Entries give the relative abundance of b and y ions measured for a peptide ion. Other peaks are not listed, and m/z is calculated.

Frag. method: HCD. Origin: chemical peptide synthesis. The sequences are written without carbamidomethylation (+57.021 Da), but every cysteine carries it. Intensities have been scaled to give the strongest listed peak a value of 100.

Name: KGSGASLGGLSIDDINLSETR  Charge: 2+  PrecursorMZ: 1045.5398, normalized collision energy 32
1961.977(6%) "y20"
1904.956(2%) "y19"
1817.924(4%) "y18"
1814.913(3%) "b19"
1760.902(5%) "y17"
1689.865(24%) "y16"
1602.833(25%) "y15"
1598.838(3%) "b17"
1489.749(100%) "y14"
1485.754(4%) "b16"
1432.728(36%) "y13"
1375.706(17%) "y12"
1371.711(5%) "b15"
1262.622(80%) "y11"
1258.627(23%) "b14"
1175.590(27%) "y10"
1143.600(19%) "b13"
1062.506(45%) "y9"
981.492(6%) "y20++"
952.982(2%) "y19++"
947.479(64%) "y8"
915.489(12%) "b11"
832.452(89%) "y7"
828.457(33%) "b10"
743.381(3%) "b16++"
719.368(36%) "y6"
715.373(12%) "b9"
658.352(17%) "b8"
629.817(2%) "b14++"
605.325(17%) "y5"
601.330(50%) "b7"
588.299(2%) "y10++"
492.241(36%) "y4"
488.246(25%) "b6"
458.248(3%) "b11++"
405.209(11%) "y3"
401.214(36%) "b5"
330.177(9%) "b4"
276.167(58%) "y2"
273.156(11%) "b3"
186.124(7%) "b2"
175.119(24%) "y1"

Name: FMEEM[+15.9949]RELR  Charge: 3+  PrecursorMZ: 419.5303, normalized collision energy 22
555.258(68%) "y8++"
489.737(100%) "y7++"
425.216(8%) "y6++"
360.695(5%) "y5++"
288.203(1%) "y2"
279.116(6%) "b2"
175.119(4%) "y1"

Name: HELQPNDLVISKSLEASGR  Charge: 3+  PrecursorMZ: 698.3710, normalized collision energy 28
1585.854(4%) "y15"
1374.759(1%) "y13"
1374.738(1%) "b12"
1259.732(2%) "y12"
1246.643(6%) "b11"
1159.611(20%) "b10"
1146.648(13%) "y11"
1047.579(56%) "y10"
1046.526(45%) "b9"
978.523(30%) "y18++"
947.458(32%) "b8"
934.495(60%) "y9"
914.002(70%) "y17++"
857.460(12%) "y16++"
852.452(4%) "b15++"
847.463(25%) "y8"
834.374(39%) "b7"
793.431(100%) "y15++"
787.930(3%) "b14++"
744.904(1%) "y14++"
731.388(7%) "b13++"
719.368(89%) "y7"
687.883(1%) "y13++"
632.336(21%) "y6"
630.370(19%) "y12++"
623.825(4%) "b11++"
580.309(3%) "b10++"
573.828(8%) "y11++"
524.293(29%) "y10++"
523.767(22%) "b9++"
519.252(20%) "y5"
508.251(49%) "b4"
474.233(18%) "b8++"
467.751(20%) "y9++"
424.235(11%) "y8++"
417.691(19%) "b7++"
390.210(15%) "y4"
380.193(13%) "b3"
360.188(1%) "y7++"
360.177(1%) "b6++"
319.172(5%) "y3"
267.109(62%) "b2"
232.140(3%) "y2"
175.119(3%) "y1"

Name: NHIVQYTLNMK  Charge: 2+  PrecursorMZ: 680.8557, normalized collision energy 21
1214.599(7%) "b10"
1109.602(81%) "y9"
1083.558(13%) "b9"
996.518(94%) "y8"
969.515(7%) "b8"
897.450(34%) "y7"
856.431(5%) "b7"
769.391(17%) "y6"
755.383(9%) "b6"
623.834(31%) "y10++"
607.803(3%) "b10++"
606.328(11%) "y5"
592.320(12%) "b5"
542.283(4%) "b9++"
505.280(6%) "y4"
464.262(28%) "b4"
392.196(10%) "y3"
365.193(82%) "b3"
278.153(8%) "y2"
252.109(100%) "b2"
147.113(8%) "y1"

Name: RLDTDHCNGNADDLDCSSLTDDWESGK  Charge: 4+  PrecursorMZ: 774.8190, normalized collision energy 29
1224.538(13%) "y11"
1137.506(18%) "y10"
1050.474(18%) "y9"
1023.897(5%) "b18++"
937.390(72%) "y8"
936.865(6%) "b16++"
856.850(63%) "b15++"
836.342(29%) "y7"
799.337(29%) "b14++"
742.795(100%) "b13++"
738.353(6%) "b6"
721.315(11%) "y6"
685.281(24%) "b12++"
627.768(21%) "b11++"
606.288(11%) "y5"
601.294(8%) "b5"
592.249(17%) "b10++"
506.717(4%) "b8++"
469.199(4%) "y8++"
449.695(3%) "b7++"
420.209(9%) "y4"
385.219(5%) "b3"
291.166(18%) "y3"
204.134(11%) "y2"
147.113(9%) "y1"

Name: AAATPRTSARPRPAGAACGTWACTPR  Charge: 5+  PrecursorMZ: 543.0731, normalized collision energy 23
790.366(15%) "y6"
727.036(8%) "b22+++"
703.357(23%) "b21+++"
641.331(100%) "b20+++"
607.648(32%) "b19+++"
604.287(49%) "y5"
588.641(10%) "b18+++"
533.250(53%) "y4"
511.618(1%) "b16+++"
446.211(2%) "y7++"
395.687(12%) "y6++"
373.219(11%) "y3"
302.647(7%) "y5++"
272.172(6%) "y2"
267.129(8%) "y4++"
175.119(2%) "y1"
143.081(5%) "b2"

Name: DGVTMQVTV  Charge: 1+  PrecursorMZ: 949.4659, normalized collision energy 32
832.387(3%) "b8"
731.339(31%) "b7"
632.271(55%) "b6"
504.212(45%) "b5"
446.261(11%) "y4"
373.172(100%) "b4"
318.202(4%) "y3"
272.124(54%) "b3"
219.134(22%) "y2"
173.056(4%) "b2"

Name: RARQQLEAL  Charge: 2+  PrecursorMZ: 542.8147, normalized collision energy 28
928.521(10%) "y8"
857.484(7%) "y7"
701.383(5%) "y6"
477.267(38%) "b8++"
441.749(100%) "b7++"
384.247(9%) "b3"
377.228(8%) "b6++"
320.686(6%) "b5++"
203.139(23%) "y2"
132.102(13%) "y1"

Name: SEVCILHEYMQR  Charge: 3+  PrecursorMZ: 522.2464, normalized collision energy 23
1089.551(1%) "y8"
976.467(1%) "y7"
863.383(2%) "y6"
739.350(5%) "y11++"
726.324(2%) "y5"
702.349(1%) "b6"
674.829(100%) "y10++"
625.294(44%) "y9++"
597.281(1%) "y4"
589.265(1%) "b5"
545.279(7%) "y8++"
488.737(5%) "y7++"
484.729(1%) "b8++"
476.181(1%) "b4"
434.218(1%) "y3"
432.195(4%) "y6++"
420.208(1%) "b7++"
316.150(4%) "b3"
303.178(1%) "y2"
217.082(30%) "b2"
175.119(1%) "y1"

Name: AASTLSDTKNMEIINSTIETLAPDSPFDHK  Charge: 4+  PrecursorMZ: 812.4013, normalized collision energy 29
1362.657(9%) "b13"
1356.643(8%) "y12"
1249.573(15%) "b12"
1227.600(11%) "y11"
1126.553(13%) "y10"
1120.530(5%) "b11"
1064.034(5%) "y19++"
1035.508(5%) "y28+++"
1013.469(40%) "y9"
999.513(9%) "y18++"
989.490(10%) "b10"
942.971(12%) "y17++"
942.432(100%) "y8"
935.120(6%) "y25+++"
906.109(3%) "y24+++"
886.429(24%) "y16++"
875.447(4%) "b9"
845.379(5%) "y7"
829.407(7%) "y15++"
795.396(6%) "b15++"
785.891(6%) "y14++"
738.374(4%) "b14++"
735.367(7%) "y13++"
730.352(20%) "y6"
681.832(10%) "b13++"
678.825(4%) "y12++"
646.304(7%) "b7"
643.320(11%) "y5"
625.290(18%) "b12++"
614.304(5%) "y11++"
563.780(2%) "y10++"
560.769(4%) "b11++"
531.277(3%) "b6"
507.238(11%) "y9++"
495.249(5%) "b10++"
471.719(30%) "y8++"
444.245(7%) "b5"
399.199(3%) "y3"
365.680(2%) "y6++"
331.161(4%) "b4"
284.172(16%) "y2"
230.114(8%) "b3"
147.113(6%) "y1"
143.081(23%) "b2"